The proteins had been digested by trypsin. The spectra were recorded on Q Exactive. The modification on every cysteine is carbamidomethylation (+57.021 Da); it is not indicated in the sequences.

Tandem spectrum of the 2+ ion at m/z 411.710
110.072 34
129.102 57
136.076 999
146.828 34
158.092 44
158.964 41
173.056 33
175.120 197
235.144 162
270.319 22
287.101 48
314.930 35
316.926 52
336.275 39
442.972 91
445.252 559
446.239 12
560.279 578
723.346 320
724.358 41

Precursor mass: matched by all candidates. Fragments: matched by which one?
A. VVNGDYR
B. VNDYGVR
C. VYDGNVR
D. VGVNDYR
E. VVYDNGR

Best fit: C

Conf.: 0.95
Labelled peaks: 136.076 Y immonium, 158.092 y1-NH3, 173.056 internal DG, 175.120 y1, 235.144 a2, 287.101 internal DGN, 445.252 y4, 560.279 y5, 723.346 y6